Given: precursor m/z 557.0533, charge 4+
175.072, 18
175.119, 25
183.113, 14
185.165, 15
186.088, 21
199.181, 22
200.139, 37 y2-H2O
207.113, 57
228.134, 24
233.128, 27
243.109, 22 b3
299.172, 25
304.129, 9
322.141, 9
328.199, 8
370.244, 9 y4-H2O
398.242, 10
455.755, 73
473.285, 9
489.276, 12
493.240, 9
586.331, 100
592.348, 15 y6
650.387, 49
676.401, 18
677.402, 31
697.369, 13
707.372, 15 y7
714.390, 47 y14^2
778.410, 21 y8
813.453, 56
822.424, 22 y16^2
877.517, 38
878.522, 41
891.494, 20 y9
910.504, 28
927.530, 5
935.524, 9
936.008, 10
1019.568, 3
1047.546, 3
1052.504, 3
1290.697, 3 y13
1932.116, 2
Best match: GANILLTDHGDVKLADFGVAAK
Assignment confidence: high
Modified residues: none; Intensity explained: 21%; From protein: Mitogen-activated protein kinase kinase kinase kinase 5 (Map4k5, Q8BPM2); Residues: 143-164; Species: Mus musculus; Stretches of unproven order: G1-N3, T7-D8, G10-K13, F17-K22

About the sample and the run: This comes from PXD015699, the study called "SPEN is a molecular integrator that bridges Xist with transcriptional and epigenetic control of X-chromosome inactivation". Source species: Mus musculus. Nuclear extracts from 50 million cells, sonication and Benzonase digestion, overnight GFP-trap magnetic agarose immunoprecipitation, five washes. The sample: material: nuclear extract; extract: GFP-trap immunoprecipitate. Protease for the digest: trypsin. Acquired on Q Exactive HF-X with HCD.